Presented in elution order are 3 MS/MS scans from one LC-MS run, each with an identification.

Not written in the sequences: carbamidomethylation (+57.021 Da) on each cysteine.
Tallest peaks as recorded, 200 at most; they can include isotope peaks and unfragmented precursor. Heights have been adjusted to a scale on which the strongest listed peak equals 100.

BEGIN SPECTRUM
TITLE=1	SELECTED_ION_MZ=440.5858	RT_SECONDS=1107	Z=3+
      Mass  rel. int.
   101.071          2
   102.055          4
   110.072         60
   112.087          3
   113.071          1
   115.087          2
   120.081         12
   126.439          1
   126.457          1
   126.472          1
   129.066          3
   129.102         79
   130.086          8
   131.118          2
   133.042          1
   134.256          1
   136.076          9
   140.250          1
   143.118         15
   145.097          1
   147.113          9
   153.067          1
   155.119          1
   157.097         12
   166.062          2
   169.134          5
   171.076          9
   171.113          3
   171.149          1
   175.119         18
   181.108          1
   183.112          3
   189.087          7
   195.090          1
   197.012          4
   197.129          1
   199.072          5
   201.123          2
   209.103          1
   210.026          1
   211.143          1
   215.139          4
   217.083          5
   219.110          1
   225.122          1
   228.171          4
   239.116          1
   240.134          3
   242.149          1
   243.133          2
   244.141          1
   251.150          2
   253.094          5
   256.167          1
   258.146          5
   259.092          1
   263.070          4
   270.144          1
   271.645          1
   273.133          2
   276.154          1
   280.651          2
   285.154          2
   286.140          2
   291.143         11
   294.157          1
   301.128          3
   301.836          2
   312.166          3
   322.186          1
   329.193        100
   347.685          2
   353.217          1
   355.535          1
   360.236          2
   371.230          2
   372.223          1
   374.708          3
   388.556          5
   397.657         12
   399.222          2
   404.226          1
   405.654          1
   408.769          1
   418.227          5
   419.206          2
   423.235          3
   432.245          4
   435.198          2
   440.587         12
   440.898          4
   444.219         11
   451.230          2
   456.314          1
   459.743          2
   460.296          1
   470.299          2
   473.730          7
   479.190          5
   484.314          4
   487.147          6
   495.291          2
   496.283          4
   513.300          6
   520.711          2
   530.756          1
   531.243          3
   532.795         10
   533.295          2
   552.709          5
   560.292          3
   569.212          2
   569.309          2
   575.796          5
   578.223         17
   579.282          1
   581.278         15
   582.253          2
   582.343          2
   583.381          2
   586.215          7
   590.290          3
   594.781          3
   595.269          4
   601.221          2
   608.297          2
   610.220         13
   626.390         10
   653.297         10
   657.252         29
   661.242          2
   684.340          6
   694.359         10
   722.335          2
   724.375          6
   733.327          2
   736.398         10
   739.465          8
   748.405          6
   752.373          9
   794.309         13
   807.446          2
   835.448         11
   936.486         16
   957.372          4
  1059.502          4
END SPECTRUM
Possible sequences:
* GVVKEIIHDPGR: very strong, 99%
Fragment assignments: 329.193 (y3) | 129.102 (a2) | 110.072 (Imm-H) | 175.119 (y1) | 936.486 (y8) | 581.278 (y5) | 157.097 (b2) | 440.587 (precursor 3+) | 444.219 (y4) | 291.143 (y5 2+) | 626.390 (b6) | 694.359 (y6) | 532.795 (y9 2+) | 739.465 (b7) | 513.300 (b5) | 253.094 (int HD) | 388.556 (y10 3+) | 258.146 (int KE) | 484.314 (int KEII) | 102.055 (Imm-E) | 496.283 (b9 2+) | 228.171 (a3) | 215.139 (int EI-CO) | 112.087 (Imm-R-NH3) | 312.166 (y3-NH3) | 240.134 (int KE-H2O) | 243.133 (int EI) | 807.446 (y7) | 470.299 (int VKEI) | 251.150 (int IH) | 459.743 (y8-H2O 2+) | 371.230 (int KEI) | 495.291 (b5-H2O) | 347.685 (y6 2+) | 533.295 (y9 2+ M+1) | 353.217 (int KEI-H2O) | 225.122 (int EI-H2O) | 355.535 (y9 3+) | 404.226 (y7 2+) | 256.167 (b3)

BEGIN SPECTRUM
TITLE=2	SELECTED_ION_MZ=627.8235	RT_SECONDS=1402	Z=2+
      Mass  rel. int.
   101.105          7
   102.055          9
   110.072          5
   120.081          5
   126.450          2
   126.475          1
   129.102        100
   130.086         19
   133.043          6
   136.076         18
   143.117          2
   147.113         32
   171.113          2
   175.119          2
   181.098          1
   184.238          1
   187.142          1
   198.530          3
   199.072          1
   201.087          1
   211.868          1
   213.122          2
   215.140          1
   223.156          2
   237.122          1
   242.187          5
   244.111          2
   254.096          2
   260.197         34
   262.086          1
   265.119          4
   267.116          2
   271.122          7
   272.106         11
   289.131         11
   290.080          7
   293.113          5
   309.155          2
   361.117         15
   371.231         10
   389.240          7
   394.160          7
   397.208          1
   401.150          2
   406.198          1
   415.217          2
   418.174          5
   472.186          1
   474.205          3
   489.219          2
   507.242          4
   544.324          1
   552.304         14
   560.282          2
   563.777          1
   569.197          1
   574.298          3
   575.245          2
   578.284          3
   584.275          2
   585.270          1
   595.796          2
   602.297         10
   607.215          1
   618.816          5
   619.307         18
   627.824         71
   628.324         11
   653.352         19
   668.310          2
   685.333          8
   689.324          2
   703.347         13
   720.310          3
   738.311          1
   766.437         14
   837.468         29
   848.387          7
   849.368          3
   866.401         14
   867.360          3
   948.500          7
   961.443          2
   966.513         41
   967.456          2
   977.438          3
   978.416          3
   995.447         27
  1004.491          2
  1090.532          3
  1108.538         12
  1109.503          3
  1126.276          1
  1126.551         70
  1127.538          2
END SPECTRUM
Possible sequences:
* KCEALTYELK: very strong, 99%
Fragment assignments: 129.102 (y1-H2O) | 627.824 (precursor 2+) | 1126.551 (y9) | 966.513 (y8) | 260.197 (y2) | 147.113 (y1) | 837.468 (y7) | 995.447 (b8) | 653.352 (y5) | 130.086 (y1-NH3) | 136.076 (Imm-Y) | 619.307 (precursor-NH3 2+) | 361.117 (int CEA) | 866.401 (b7) | 766.437 (y6) | 552.304 (y4) | 703.347 (b6) | 1108.538 (b9) | 628.324 (precursor 2+ M+1) | 289.131 (b2) | 272.106 (b2-NH3) | 371.231 (y3-H2O) | 602.297 (b5) | 102.055 (Imm-E) | 685.333 (b6-H2O) | 389.240 (y3) | 290.080 (int CE) | 271.122 (b2-H2O) | 848.387 (b7-H2O) | 394.160 (int TYE) | 948.500 (y8-H2O) | 133.043 (Imm-C(cam)) | 242.187 (y2-H2O) | 418.174 (b3) | 293.113 (int YE) | 618.816 (precursor-H2O 2+) | 265.119 (int TY) | 507.242 (int LTYE) | 474.205 (int CEAL) | 978.416 (b8-NH3) | 977.438 (b8-H2O) | 1090.532 (b9-H2O) | 1109.503 (y9-NH3) | 967.456 (a8) | 489.219 (b4) | 401.150 (b3-NH3) | 415.217 (int EALT) | 406.198 (int YEL) | 215.140 (int LT) | 472.186 (b4-NH3) | 563.777 (y9 2+) | 237.122 (int TY-CO) | 262.086 (int CE-CO) | 585.270 (b5-NH3) | 201.087 (int EA)

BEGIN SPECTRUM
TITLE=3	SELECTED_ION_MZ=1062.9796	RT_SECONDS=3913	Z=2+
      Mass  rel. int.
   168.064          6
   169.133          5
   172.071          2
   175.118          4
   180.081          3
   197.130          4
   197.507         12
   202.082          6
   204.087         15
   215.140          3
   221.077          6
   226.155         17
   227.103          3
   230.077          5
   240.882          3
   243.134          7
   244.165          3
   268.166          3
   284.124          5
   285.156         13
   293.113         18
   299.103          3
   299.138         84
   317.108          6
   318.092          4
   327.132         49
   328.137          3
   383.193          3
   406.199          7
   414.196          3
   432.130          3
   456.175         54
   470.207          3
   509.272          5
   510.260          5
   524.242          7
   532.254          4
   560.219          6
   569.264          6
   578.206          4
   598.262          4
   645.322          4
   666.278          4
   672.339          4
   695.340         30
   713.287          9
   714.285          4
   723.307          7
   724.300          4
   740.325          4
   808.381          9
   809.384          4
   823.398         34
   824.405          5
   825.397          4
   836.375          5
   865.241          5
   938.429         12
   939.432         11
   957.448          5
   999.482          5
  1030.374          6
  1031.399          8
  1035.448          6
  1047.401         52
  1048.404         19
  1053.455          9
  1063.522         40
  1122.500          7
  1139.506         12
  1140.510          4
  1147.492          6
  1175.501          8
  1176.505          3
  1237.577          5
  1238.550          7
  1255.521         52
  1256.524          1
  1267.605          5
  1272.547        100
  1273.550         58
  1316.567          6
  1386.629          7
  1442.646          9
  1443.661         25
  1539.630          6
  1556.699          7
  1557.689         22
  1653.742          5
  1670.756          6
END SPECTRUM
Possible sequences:
* YYELNGLPKPEGWQDNSD: very strong, 99%
Fragment assignments: 1272.547 (y11) | 299.138 (a2) | 1273.550 (y11 M+1) | 456.175 (b3) | 1047.401 (y9) | 1255.521 (y11-NH3) | 327.132 (b2) | 1048.404 (y9 M+1) | 293.113 (int YE) | 226.155 (int PK) | 285.156 (int LNG) | 1442.646 (y13) | 713.287 (int PEGWQD) | 1175.501 (y10) | 723.307 (b6-NH3) | 406.199 (int YEL) | 243.134 (int EL) | 1556.699 (y14) | 221.077 (y2) | 1030.374 (y9-NH3) | 202.082 (int NS) | 569.264 (b4) | 317.108 (y3-H2O) | 230.077 (int DN) | 836.375 (b7-NH3) | 509.272 (int PKPEG) | 284.124 (int PEG) | 578.206 (y5) | 598.262 (int PEGWQ) | 318.092 (y3-NH3) | 666.278 (b5-NH3) | 740.325 (b6) | 672.339 (b12-H2O 2+) | 714.285 (int PEGWQD M+1) | 268.166 (int GLP) | 1176.505 (y10 M+1) | 215.140 (int EL-CO) | 414.196 (int ELNG) | 328.137 (b2 M+1) | 432.130 (y4-H2O) | 227.103 (int PE) | 172.071 (int NG) | 1256.524 (y11-NH3 M+1)

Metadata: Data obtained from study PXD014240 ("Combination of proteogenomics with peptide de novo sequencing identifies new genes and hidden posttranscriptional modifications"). Taxon: Sordaria macrospora. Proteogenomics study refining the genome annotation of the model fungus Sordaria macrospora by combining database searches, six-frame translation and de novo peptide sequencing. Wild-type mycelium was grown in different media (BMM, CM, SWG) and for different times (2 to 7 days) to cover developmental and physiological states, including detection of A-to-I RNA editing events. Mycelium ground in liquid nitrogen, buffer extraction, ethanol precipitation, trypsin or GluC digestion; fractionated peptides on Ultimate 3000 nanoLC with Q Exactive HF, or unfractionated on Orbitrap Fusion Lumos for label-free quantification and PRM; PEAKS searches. Sample details: strain: R19027 (wild type); genotype: wild type; genome: PRJNA391581; material: mycelium; time: 7 days; medium: BMM liquid medium; method: trypsin digestion, pH 8. The proteins underwent trypsin digestion.